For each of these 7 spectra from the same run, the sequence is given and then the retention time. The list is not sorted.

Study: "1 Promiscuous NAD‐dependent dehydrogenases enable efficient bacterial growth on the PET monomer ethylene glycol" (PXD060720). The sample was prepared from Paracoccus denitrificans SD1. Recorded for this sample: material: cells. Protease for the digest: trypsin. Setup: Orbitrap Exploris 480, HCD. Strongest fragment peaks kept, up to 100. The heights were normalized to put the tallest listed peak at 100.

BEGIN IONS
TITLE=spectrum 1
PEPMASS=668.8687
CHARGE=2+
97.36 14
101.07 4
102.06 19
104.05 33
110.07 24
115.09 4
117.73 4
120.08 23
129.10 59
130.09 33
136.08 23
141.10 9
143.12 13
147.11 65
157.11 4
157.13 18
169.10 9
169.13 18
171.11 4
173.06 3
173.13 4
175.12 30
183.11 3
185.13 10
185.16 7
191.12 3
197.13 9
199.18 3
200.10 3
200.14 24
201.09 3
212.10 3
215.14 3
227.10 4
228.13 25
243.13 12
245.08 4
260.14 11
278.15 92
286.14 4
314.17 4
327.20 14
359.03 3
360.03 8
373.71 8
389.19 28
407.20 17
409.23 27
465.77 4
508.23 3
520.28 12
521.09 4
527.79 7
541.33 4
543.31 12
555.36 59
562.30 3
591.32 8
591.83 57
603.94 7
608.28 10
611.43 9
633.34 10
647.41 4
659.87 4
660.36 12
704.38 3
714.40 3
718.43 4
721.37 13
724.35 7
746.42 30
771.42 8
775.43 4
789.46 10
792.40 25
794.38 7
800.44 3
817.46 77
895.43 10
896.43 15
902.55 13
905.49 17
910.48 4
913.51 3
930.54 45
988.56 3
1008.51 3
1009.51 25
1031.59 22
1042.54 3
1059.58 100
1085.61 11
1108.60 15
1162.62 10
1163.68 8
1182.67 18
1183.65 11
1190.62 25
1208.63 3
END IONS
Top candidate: REIYALALEMK
Conf.: 99%
Fragment annotation: [(102.06, "immonium E"), (104.05, "immonium M"), (129.10, "y1-H2O"), (130.09, "y1-NH3"), (136.08, "immonium Y"), (147.11, "y1"), (215.14, "int EI-CO"), (243.13, "int EI"), (260.14, "y2-H2O"), (278.15, "y2"), (314.17, "int ALE"), (373.71, "b6²⁺"), (389.19, "y3-H2O"), (407.20, "y3"), (409.23, "b7²⁺"), (465.77, "b8²⁺"), (520.28, "y4"), (562.30, "b4"), (591.32, "y5"), (633.34, "b5"), (659.87, "precursor-H2O²⁺"), (660.36, "precursor-NH3²⁺"), (718.43, "a6"), (746.42, "b6"), (775.43, "y7"), (789.46, "a7"), (800.44, "b7-NH3"), (817.46, "b7"), (902.55, "a8"), (913.51, "b8-NH3"), (930.54, "b8"), (1031.59, "a9"), (1059.58, "b9"), (1162.62, "y10-H2O"), (1190.62, "b10")]
Probably co-isolated: ALGHDGGIAIIGDEPAPPYQRPPLSK [z=4] - b2 185.13, y5 541.33, b7 608.28, b8 721.37, b9 792.40, b10 905.49, y8 988.56, y9 1085.61
RT (min): 61.7

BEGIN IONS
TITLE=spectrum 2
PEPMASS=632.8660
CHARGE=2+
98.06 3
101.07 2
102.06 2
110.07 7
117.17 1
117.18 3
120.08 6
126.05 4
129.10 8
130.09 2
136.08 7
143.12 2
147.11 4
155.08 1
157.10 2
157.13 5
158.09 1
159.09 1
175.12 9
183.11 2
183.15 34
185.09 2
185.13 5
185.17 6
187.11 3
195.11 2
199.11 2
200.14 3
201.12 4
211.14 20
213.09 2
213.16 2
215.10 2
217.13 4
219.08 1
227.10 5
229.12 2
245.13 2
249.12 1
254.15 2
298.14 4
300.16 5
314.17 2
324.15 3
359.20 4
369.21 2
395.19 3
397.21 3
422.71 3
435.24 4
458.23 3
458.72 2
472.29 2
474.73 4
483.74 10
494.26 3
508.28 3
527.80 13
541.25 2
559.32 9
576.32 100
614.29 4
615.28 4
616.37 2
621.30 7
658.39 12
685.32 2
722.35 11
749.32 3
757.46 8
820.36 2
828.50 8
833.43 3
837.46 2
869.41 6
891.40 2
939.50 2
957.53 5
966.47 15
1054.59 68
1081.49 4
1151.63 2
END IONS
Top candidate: LPPEAVVSLPSR
Conf.: 99%
Fragment annotation: [(102.06, "immonium E"), (157.10, "int PS-CO"), (158.09, "y1-NH3"), (175.12, "y1"), (183.11, "int SL-H2O"), (183.15, "a2"), (185.09, "int PS"), (187.11, "int VS"), (195.11, "int PP"), (199.11, "int PE-CO"), (201.12, "int SL"), (211.14, "b2"), (227.10, "int PE"), (298.14, "int PEA"), (300.16, "int EAV"), (324.15, "int PPE"), (359.20, "y3"), (395.19, "int PPEA"), (397.21, "int PEAV"), (472.29, "y4"), (494.26, "int PPEAV"), (508.28, "b5"), (527.80, "y10²⁺"), (559.32, "y5"), (576.32, "y11²⁺"), (658.39, "y6"), (757.46, "y7"), (828.50, "y8"), (957.53, "y9"), (1054.59, "y10"), (1151.63, "y11")]
RT (min): 54.7

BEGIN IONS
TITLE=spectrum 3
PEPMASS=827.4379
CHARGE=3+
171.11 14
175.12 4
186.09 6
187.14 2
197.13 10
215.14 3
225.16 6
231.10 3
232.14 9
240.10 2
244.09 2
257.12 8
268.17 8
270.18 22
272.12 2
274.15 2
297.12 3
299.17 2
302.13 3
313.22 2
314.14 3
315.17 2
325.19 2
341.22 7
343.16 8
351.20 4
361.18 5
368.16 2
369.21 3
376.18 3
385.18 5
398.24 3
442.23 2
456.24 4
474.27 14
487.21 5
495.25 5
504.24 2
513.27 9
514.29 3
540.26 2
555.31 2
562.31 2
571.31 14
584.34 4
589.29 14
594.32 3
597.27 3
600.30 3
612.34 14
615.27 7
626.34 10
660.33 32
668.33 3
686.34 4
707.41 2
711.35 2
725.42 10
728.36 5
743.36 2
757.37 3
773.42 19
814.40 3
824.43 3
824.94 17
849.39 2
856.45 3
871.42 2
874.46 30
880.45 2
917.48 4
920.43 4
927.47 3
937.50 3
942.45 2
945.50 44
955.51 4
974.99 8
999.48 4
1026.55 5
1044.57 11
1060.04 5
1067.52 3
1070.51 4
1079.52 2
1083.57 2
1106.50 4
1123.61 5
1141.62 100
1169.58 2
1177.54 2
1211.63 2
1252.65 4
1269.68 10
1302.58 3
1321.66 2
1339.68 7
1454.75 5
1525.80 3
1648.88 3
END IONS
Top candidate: GLVAGDVITEAGQQPVATLADLEGR
Conf.: 99%
Fragment annotation: [(171.11, "b2"), (175.12, "y1"), (186.09, "int GQ"), (187.14, "int IT-CO"), (197.13, "int PV"), (215.14, "int IT"), (231.10, "int TE"), (232.14, "y2"), (244.09, "int AGD"), (257.12, "int QQ"), (268.17, "int PVA"), (270.18, "b3"), (272.12, "int GDV"), (302.13, "int TEA"), (313.22, "a4"), (314.14, "int GQQ"), (325.19, "int QPV"), (341.22, "b4"), (343.16, "int VAGD"), (361.18, "y3"), (369.21, "int PVAT"), (398.24, "b5"), (474.27, "y4"), (495.25, "b6-H2O"), (513.27, "b6"), (562.31, "y11-H2O²⁺"), (571.31, "y11²⁺"), (584.34, "a7"), (589.29, "y5"), (594.32, "b7-H2O"), (612.34, "b7"), (626.34, "y12-H2O²⁺"), (660.33, "y6"), (707.41, "b8-H2O"), (725.42, "b8"), (773.42, "y7"), (856.45, "y8-H2O"), (874.46, "y8"), (937.50, "b10-H2O"), (945.50, "y9"), (955.51, "b10"), (1026.55, "b11"), (1044.57, "y10"), (1083.57, "b12"), (1123.61, "y11-H2O"), (1141.62, "y11"), (1211.63, "b13"), (1252.65, "y12-NH3"), (1269.68, "y12"), (1321.66, "b14-H2O"), (1339.68, "b14"), (1454.75, "y14"), (1525.80, "y15")]
RT (min): 92.3

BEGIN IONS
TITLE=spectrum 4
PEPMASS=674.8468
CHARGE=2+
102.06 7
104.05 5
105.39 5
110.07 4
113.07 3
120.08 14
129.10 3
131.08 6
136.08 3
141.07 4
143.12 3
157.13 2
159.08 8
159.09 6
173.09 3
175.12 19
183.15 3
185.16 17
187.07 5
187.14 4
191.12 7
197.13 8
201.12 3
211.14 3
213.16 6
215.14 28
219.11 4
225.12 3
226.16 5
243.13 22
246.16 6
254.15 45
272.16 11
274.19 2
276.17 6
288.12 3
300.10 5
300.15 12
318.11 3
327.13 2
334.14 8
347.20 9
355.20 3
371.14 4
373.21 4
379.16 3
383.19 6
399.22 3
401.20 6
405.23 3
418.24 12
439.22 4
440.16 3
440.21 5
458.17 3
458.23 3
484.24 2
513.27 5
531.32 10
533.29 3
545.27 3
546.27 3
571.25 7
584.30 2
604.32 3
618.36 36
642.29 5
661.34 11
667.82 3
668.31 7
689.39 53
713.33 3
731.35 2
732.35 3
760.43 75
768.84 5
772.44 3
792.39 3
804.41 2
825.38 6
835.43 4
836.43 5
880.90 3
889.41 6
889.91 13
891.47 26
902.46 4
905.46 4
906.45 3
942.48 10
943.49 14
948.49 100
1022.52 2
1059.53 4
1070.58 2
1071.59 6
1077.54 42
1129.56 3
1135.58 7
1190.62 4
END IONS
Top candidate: GTLEGMAASLAATR
Conf.: 99%
Fragment annotation: [(102.06, "immonium E"), (104.05, "immonium M"), (131.08, "a2"), (141.07, "b2-H2O"), (159.08, "b2"), (173.09, "int AT"), (175.12, "y1"), (187.07, "int EG"), (187.14, "int TL-CO"), (197.13, "int TL-H2O"), (201.12, "int SL"), (215.14, "int TL"), (225.12, "int LE-H2O"), (243.13, "int LE"), (254.15, "b3-H2O"), (272.16, "b3"), (276.17, "y2"), (300.10, "int EGM-H2O"), (300.15, "int LEG"), (318.11, "int EGM"), (347.20, "y3"), (373.21, "a4"), (383.19, "b4-H2O"), (401.20, "b4"), (418.24, "y4"), (440.21, "b5-H2O"), (458.23, "b5"), (531.32, "y5"), (571.25, "b6-H2O"), (618.36, "y6"), (642.29, "b7-H2O"), (689.39, "y7"), (713.33, "b8-H2O"), (760.43, "y8"), (891.47, "y9"), (948.49, "y10"), (1059.53, "y11-H2O"), (1077.54, "y11"), (1190.62, "y12")]
RT (min): 66.7

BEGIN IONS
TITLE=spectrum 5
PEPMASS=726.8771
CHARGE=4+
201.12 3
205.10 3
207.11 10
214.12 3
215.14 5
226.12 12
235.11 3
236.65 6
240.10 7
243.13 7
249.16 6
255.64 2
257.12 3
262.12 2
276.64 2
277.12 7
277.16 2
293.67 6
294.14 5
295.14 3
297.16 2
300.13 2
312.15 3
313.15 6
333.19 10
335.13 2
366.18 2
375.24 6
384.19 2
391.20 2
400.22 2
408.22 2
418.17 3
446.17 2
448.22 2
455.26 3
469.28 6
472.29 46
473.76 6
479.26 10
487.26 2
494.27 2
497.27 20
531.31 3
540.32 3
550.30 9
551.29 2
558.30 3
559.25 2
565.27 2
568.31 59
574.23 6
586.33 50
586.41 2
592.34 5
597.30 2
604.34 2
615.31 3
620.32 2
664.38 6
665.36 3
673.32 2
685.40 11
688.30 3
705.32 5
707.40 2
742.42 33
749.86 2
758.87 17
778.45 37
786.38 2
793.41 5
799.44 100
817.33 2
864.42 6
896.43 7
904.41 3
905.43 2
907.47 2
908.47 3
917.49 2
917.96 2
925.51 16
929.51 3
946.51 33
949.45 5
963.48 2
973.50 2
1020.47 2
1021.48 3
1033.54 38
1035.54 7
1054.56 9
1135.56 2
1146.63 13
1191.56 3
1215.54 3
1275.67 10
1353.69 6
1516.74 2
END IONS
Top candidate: APQSLAPLFEQGNYLELSFGGVNPTVR
Conf.: 99%
Fragment annotation: [(201.12, "int SL"), (205.10, "int FG"), (207.11, "int SF-CO"), (214.12, "int VN"), (215.14, "int LE-CO"), (226.12, "int PQ"), (235.11, "int SF"), (236.65, "y4²⁺"), (243.13, "int LE"), (249.16, "int YL-CO"), (262.12, "int FGG"), (277.12, "int FE"), (277.16, "int YL"), (293.67, "y5²⁺"), (295.14, "int PQS-H2O"), (297.16, "b3"), (300.13, "int QGN"), (313.15, "int PQS"), (335.13, "int GNY"), (366.18, "b4-H2O"), (375.24, "y3"), (384.19, "b4"), (391.20, "int NYL"), (400.22, "y8²⁺"), (455.26, "y4-NH3"), (469.28, "a5"), (472.29, "y4"), (473.76, "y9²⁺"), (479.26, "b5-H2O"), (487.26, "int PLFE"), (497.27, "b5"), (540.32, "a6"), (550.30, "b6-H2O"), (568.31, "b6"), (586.33, "y5"), (665.36, "b7"), (685.40, "y6"), (742.42, "y7"), (778.45, "b8"), (799.44, "y8"), (925.51, "b9"), (946.51, "y9"), (1033.54, "y10"), (1054.56, "b10"), (1146.63, "y11"), (1275.67, "y12"), (1353.69, "b13"), (1516.74, "b14")]
RT (min): 106.0

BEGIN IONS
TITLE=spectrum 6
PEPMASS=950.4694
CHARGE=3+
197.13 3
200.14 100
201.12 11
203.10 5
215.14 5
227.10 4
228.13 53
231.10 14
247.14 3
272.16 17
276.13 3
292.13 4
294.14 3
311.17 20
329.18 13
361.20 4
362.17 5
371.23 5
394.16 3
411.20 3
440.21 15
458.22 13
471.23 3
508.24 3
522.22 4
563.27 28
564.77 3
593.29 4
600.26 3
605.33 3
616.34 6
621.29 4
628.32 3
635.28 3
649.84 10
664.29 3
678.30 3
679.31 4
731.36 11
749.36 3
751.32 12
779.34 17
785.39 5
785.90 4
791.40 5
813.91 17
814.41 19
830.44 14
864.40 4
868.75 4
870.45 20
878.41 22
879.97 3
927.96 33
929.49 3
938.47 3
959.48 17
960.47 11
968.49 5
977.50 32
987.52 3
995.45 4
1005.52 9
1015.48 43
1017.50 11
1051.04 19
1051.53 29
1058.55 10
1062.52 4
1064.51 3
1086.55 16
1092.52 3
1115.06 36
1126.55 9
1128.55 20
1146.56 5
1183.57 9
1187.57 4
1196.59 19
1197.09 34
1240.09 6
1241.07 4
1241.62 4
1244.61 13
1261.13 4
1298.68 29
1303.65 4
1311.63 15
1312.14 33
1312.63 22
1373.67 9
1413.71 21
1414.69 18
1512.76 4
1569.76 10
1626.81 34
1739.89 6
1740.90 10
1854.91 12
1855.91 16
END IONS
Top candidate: NITEYGAFVDLGGVDGLLHVTDMAWR
Conf.: 99%
Fragment annotation: [(197.13, "int IT-H2O"), (200.14, "a2"), (201.12, "int VT"), (203.10, "int TE-CO"), (215.14, "int IT"), (228.13, "b2"), (231.10, "int TE"), (247.14, "int FV"), (276.13, "int GAF"), (292.13, "int YGA"), (311.17, "b3-H2O"), (329.18, "b3"), (361.20, "y2"), (362.17, "int FVD"), (394.16, "int TEY"), (440.21, "b4-H2O"), (458.22, "b4"), (508.24, "y8²⁺"), (563.27, "y4"), (593.29, "a5"), (621.29, "b5"), (649.84, "y11²⁺"), (678.30, "b6"), (749.36, "b7"), (779.34, "y6"), (785.39, "y14²⁺"), (813.91, "y15²⁺"), (814.41, "y15²⁺ iso1"), (870.45, "y16²⁺"), (878.41, "y7"), (927.96, "y17²⁺"), (968.49, "y18-H2O²⁺"), (977.50, "y18²⁺"), (1015.48, "y8"), (1051.04, "y19²⁺"), (1086.55, "b21²⁺"), (1092.52, "b10-H2O"), (1115.06, "y21²⁺"), (1128.55, "y9"), (1187.57, "y22-H2O²⁺"), (1196.59, "y22²⁺"), (1197.09, "y22²⁺ iso1"), (1261.13, "y23²⁺"), (1298.68, "y11"), (1311.63, "y24²⁺"), (1312.14, "y24²⁺ iso1"), (1413.71, "y12"), (1512.76, "y13"), (1569.76, "y14"), (1626.81, "y15"), (1739.89, "y16"), (1740.90, "y16 iso1"), (1854.91, "y17"), (1855.91, "y17 iso1")]
RT (min): 111.1

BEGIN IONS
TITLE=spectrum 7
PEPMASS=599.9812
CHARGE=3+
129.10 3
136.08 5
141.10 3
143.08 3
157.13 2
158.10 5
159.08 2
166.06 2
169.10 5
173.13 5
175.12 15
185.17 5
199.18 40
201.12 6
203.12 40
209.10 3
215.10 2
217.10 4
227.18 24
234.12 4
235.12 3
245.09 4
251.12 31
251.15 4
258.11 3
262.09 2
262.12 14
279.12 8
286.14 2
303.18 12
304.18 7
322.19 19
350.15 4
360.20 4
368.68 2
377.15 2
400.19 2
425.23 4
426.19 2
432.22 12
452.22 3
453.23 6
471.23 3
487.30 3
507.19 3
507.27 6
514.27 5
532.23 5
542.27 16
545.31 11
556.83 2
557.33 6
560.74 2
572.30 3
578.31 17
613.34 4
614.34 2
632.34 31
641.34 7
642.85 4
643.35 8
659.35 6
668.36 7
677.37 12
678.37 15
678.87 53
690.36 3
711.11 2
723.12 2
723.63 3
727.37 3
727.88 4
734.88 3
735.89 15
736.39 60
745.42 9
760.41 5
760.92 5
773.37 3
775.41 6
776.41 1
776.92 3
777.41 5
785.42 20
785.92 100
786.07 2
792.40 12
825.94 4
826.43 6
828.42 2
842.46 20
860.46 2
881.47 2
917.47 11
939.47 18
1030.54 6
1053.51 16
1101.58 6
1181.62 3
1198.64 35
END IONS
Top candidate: FMAIHPALGDLSLEQR
Conf.: 99%
Fragment annotation: [(158.10, "y1-NH3"), (175.12, "y1"), (251.12, "a2"), (279.12, "b2"), (303.18, "y2"), (322.19, "int AIH"), (350.15, "b3"), (432.22, "y3"), (453.23, "int MAIH"), (507.27, "y9-NH3²⁺"), (545.31, "y4"), (614.34, "y5-H2O"), (632.34, "y5"), (659.35, "y12-H2O²⁺"), (668.36, "y12²⁺"), (745.42, "y6"), (760.41, "y14²⁺"), (760.92, "y14²⁺ iso1"), (825.94, "y15²⁺"), (826.43, "y15²⁺ iso1"), (881.47, "b8"), (917.47, "y8"), (1030.54, "y9"), (1053.51, "b10"), (1101.58, "y10"), (1181.62, "y11-NH3"), (1198.64, "y11")]
Probably co-isolated: FNFDVAFGGAR [z=2] - b2 262.12, y4 360.20, y6 578.31, y7 677.37, y8 792.40, y9 939.47
RT (min): 73.7